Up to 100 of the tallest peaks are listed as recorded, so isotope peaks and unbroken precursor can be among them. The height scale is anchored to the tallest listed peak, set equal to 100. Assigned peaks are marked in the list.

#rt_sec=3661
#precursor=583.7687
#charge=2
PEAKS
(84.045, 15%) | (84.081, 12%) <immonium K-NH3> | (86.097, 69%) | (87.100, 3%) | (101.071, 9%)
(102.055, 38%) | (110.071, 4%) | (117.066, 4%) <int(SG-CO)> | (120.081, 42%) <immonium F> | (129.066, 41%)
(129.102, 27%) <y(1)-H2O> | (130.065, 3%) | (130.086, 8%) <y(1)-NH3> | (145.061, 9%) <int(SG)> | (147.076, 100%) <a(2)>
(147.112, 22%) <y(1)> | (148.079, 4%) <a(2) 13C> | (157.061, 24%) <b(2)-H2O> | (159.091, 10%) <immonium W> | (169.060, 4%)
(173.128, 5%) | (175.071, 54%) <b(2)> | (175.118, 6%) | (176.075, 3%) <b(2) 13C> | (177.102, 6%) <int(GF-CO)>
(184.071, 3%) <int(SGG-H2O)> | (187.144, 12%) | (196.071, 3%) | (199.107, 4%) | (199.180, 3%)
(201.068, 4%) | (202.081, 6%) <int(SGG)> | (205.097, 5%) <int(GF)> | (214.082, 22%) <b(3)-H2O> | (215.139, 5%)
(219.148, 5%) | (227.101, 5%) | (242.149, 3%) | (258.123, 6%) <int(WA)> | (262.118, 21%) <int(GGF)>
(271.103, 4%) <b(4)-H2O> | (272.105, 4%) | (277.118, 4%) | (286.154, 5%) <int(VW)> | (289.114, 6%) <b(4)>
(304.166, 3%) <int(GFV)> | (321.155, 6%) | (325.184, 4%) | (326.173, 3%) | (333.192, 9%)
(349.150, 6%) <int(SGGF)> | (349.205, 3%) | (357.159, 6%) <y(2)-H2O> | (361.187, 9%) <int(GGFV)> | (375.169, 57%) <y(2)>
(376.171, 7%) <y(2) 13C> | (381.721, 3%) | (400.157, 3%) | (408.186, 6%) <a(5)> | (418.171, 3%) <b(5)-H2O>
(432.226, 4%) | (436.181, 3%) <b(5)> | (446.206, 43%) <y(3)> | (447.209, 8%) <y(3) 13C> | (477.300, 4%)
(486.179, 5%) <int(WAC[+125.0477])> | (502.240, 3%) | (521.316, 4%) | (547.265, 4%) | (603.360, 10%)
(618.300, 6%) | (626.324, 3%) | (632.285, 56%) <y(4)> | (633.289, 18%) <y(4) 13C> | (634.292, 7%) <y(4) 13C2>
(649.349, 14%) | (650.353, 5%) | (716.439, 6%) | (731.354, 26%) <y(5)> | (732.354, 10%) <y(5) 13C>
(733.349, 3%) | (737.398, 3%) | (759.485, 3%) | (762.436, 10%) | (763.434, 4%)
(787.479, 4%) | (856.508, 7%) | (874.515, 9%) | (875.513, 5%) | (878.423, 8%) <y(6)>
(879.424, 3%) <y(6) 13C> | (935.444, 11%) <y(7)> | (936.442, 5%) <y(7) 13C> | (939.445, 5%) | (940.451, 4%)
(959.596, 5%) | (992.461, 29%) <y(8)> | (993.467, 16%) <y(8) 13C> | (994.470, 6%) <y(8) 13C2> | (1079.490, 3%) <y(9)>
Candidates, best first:
1) SSGGFVWAC[+125.0477]K, firm
Modifications: N-ethylmaleimide on C9; Formula: C53H75N13O15S; Precursor error: +0.2 ppm; Precursor neutral mass: 1165.523 Da

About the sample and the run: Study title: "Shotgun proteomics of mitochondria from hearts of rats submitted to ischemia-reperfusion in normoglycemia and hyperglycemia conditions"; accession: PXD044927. Organism of origin: Rattus norvegicus. Recorded for this sample: material: cardiac mitochondria; treatment: ex vivo ischemia-reperfusion; medium: hyperglycemic Krebs-Henseleit buffer. Proteins were proteolysed with trypsin. Acquisition instrument: Q Exactive HF.